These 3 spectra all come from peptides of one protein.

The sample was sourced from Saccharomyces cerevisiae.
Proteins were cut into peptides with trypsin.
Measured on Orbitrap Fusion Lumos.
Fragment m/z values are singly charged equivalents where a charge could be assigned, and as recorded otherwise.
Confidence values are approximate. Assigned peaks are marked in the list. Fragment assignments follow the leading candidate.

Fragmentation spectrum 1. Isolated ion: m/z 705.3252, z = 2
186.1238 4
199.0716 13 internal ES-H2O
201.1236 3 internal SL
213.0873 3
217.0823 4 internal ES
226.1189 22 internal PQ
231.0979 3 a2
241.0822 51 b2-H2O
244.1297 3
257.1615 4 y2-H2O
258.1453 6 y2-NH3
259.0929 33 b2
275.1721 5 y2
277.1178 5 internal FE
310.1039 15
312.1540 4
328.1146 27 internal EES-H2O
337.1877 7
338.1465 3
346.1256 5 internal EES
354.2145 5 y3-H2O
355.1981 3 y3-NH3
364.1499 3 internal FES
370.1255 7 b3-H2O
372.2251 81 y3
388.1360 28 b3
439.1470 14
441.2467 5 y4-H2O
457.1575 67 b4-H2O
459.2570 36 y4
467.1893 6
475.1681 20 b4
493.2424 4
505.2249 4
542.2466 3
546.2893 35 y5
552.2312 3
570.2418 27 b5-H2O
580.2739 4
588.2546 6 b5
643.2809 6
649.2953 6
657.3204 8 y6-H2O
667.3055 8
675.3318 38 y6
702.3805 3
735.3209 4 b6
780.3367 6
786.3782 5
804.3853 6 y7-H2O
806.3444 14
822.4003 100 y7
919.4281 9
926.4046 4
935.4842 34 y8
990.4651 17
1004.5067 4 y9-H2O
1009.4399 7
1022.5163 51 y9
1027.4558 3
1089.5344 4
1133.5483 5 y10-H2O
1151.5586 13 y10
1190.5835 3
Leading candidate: [Acetyl]-SEESLFESSPQK
Probability: 0.99
Competing matches: -

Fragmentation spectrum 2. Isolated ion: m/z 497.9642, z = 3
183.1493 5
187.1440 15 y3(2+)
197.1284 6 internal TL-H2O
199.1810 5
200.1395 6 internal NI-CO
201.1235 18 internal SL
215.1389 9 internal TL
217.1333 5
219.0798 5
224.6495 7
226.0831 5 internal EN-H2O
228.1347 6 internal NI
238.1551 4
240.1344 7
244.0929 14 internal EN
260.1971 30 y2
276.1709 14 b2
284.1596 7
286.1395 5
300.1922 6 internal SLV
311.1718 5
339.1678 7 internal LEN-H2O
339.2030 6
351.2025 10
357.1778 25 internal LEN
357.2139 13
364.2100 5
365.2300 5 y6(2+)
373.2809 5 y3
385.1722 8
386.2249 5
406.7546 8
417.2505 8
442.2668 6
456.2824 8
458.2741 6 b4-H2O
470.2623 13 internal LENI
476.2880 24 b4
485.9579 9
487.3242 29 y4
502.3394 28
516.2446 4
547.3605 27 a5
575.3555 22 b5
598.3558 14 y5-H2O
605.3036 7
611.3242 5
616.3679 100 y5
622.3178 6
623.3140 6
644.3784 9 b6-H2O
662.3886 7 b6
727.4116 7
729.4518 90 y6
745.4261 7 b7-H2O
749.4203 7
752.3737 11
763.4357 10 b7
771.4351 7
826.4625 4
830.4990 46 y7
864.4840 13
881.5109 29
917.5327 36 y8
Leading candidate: FKSLVSTLENILK
Probability: 0.99
Competing matches: -

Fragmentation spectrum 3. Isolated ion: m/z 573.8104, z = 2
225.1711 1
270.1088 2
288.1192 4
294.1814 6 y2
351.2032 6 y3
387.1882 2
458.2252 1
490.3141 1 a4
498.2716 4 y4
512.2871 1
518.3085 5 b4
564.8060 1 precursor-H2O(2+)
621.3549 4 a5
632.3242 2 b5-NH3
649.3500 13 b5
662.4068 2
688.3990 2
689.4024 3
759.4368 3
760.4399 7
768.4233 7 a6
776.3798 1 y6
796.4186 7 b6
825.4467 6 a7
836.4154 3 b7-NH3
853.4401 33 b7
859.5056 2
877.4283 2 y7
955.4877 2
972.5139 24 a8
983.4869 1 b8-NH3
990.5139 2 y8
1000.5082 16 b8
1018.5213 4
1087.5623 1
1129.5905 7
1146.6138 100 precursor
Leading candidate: RITFMFGFK
Probability: 0.99
Competing matches: -

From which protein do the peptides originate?
Acetyl-CoA carboxylase (ACC1, Q00955).